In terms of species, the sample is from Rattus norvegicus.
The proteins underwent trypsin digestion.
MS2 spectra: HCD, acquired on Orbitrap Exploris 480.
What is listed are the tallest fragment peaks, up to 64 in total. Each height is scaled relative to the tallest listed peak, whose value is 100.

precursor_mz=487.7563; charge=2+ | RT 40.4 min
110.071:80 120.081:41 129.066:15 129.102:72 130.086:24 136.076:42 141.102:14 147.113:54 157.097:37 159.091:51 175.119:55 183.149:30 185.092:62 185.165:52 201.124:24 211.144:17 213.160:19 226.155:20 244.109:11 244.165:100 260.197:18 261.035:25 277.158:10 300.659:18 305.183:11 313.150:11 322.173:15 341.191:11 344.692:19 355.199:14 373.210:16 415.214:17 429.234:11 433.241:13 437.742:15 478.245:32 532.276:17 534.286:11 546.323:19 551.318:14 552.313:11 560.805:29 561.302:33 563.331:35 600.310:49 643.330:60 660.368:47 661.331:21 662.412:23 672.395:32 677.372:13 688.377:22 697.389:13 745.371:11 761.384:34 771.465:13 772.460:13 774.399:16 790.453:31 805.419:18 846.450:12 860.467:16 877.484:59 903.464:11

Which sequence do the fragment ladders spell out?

A precursor at m/z 487.7563 with charge 2+ means a neutral mass of 973.498 Da.

y ladder from the C-terminus, baseline water + proton = 19.018:
y1 147.113: +128.095 = K
y3 305.183: +158.070 = a mass that would fit A + S, or G + T
y4 433.241: +128.058 = Q
y5 546.323: +113.082 = L/I
y6 660.368: +114.045 = N
y7 846.450: +186.082 = W
y8 903.464: +57.014 = G
Subtract the last y ion from the whole peptide (MH+): 71.04 = A

Combined: AGWNLQ[158.070]K. These steps give only the mass of each gap. Read L as L or I.

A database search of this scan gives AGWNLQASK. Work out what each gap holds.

- AS: calculated 158.069, observed 158.070
Its calculated mass is 973.498 Da, and the precursor gives 973.498.

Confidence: 99%
Fragment matches:
129.066  b2
129.102  y1-H2O
130.086  y1-NH3
147.113  y1
159.091  imm W
305.183  y3
322.173  y6-NH3(2+)
415.214  y7-NH3(2+)
433.241  y4
546.323  y5
643.330  y6-NH3
660.368  y6
846.450  y7
903.464  y8